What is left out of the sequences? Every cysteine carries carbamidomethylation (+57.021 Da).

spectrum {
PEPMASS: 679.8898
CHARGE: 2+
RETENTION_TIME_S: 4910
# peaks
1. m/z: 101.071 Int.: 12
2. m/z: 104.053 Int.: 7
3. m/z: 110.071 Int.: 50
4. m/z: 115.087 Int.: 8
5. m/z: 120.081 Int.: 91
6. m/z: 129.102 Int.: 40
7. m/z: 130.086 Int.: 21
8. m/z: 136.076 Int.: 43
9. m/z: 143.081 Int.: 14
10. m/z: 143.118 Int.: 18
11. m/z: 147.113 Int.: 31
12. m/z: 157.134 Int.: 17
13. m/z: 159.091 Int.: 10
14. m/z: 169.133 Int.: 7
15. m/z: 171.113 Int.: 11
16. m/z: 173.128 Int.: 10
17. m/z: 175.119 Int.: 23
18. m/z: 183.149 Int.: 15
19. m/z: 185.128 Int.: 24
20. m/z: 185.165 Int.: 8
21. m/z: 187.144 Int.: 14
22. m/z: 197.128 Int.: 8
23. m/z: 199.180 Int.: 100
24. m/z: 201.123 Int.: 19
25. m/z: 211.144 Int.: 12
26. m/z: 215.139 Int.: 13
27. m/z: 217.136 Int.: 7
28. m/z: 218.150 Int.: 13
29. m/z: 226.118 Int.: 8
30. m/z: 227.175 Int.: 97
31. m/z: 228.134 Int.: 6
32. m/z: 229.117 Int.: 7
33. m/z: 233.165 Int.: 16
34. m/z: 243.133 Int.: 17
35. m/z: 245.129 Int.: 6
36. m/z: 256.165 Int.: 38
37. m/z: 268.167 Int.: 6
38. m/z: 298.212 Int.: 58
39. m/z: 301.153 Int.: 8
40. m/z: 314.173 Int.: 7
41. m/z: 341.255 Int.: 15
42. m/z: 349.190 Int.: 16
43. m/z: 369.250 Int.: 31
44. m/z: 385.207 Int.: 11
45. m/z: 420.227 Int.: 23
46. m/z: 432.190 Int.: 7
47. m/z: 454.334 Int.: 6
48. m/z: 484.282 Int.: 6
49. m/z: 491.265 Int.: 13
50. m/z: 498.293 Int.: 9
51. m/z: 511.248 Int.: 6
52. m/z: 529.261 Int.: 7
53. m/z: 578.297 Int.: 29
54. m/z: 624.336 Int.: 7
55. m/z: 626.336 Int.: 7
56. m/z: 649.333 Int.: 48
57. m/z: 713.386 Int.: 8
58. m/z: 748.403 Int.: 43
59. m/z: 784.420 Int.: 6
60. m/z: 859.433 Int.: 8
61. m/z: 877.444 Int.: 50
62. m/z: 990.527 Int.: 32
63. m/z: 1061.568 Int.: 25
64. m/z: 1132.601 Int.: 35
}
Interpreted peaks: 104.053 imm(M) | 115.087 int. AA-CO | 129.102 y1-H2O | 130.086 y1-NH3 | 143.081 int. AA | 143.118 int. VA-CO | 147.113 y1 | 157.134 int. LA-CO | 171.113 int. VA | 185.128 int. LA | 199.180 a2 | 201.123 y2-NH3 | 215.139 int. LE-CO | 218.150 y2 | 227.175 b2 | 229.117 int. EV | 243.133 int. LE | 256.165 int. LAA | 298.212 b3 | 301.153 int. ASAA | 314.173 int. ALE | 341.255 a4 | 349.190 y3 | 369.250 b4 | 385.207 int. AALE | 420.227 y4 | 491.265 y5 | 578.297 y6 | 649.333 y7 | 748.403 y8 | 859.433 y9-H2O | 877.444 y9 | 990.527 y10 | 1061.568 y11 | 1132.601 y12
Sequence: LLAALEVASAAMAK
ID confidence: 99%
Mods: none
Molecular formula: C60H107N15O18S
Precursor mass error: +0.8 ppm
Explained intensity: 69%
Cleavages seen: 12 of 13
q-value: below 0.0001
Source protein: Serine/threonine-protein kinase ULK3 (ULK3, Q6PHR2)
Position in protein: 376-389
Protein's organism: Homo sapiens
Order not shown by the fragments: none

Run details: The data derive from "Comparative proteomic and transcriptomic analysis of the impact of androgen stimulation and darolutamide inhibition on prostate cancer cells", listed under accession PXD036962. Origin (species): Homo sapiens. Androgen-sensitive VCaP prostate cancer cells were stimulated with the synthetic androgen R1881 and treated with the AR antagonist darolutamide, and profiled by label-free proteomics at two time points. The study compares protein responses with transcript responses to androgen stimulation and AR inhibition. Experimental condition: strain: VCaP; material: prostate cancer cell line. The digest was prepared with trypsin. These are HCD spectra acquired on Q Exactive Plus.